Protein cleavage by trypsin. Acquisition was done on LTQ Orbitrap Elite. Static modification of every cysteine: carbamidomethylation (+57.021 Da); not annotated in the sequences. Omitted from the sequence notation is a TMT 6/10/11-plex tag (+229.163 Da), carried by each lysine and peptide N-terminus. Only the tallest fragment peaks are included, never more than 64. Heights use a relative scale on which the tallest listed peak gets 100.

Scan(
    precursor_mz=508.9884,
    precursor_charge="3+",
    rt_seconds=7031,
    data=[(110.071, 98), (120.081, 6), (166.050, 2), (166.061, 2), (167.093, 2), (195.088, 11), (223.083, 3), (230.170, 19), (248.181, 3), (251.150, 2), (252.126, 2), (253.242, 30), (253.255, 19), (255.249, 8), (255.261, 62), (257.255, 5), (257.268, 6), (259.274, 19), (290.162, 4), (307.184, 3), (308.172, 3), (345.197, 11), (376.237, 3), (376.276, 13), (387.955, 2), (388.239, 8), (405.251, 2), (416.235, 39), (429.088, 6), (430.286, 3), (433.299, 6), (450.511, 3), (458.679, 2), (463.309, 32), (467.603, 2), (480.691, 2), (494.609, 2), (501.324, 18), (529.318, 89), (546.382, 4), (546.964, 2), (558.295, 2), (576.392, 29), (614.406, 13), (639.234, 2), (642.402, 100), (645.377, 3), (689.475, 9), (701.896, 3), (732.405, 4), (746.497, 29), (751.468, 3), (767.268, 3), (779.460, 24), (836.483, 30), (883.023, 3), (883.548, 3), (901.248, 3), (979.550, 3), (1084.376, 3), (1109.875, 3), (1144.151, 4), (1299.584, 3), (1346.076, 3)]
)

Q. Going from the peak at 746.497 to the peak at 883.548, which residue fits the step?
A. Gap of 137.051 observed, consistent with residue mass 137.059 for histidine (H).

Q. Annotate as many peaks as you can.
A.
376.276 y1
463.309 y2
576.392 y3
689.475 y4
746.497 y5
883.548 y6
345.197 b1
416.235 b2
529.318 b3
642.402 b4
779.460 b5
836.483 b6
388.239 a2
501.324 a3
614.406 a4
751.468 a5
167.093 int HG-CO
195.088 int HG
251.150 int LH
308.172 int LHG
110.071 imm H
230.170 intact tag

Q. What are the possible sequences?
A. DALLHGLISK (almost certain, 99%)

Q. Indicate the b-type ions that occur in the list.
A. b1, b2, b3, b4, b5 and b6.

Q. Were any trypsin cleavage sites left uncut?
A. Missed sites: 0.